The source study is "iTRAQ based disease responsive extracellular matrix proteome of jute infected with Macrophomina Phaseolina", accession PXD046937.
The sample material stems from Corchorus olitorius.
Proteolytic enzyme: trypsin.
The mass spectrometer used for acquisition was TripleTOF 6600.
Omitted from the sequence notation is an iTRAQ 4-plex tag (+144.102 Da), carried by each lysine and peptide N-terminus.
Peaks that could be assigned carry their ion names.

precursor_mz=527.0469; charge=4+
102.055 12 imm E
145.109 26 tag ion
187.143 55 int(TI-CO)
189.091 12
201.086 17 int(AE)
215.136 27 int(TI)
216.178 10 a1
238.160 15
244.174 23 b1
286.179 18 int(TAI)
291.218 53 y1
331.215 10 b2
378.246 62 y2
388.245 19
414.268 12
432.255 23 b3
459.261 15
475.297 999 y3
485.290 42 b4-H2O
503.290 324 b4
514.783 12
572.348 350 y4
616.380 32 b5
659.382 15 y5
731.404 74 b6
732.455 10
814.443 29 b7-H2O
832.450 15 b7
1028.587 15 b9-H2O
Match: VSTAIDTITLAESSPPSK (confidence 99%)
Modifications: only the fixed ones; Elemental formula: C86[13C]6H157N21[15N]2O32; Mass error: +3.7 ppm; Matched intensity: 96%; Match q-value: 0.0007; Source protein: glucan endo-1,3-beta-D-glucosidase (COLO4_21320, A0A1R3IU39); Protein positions: 135-152; Protein's organism: Corchorus olitorius; Measured neutral mass: 2104.158 Da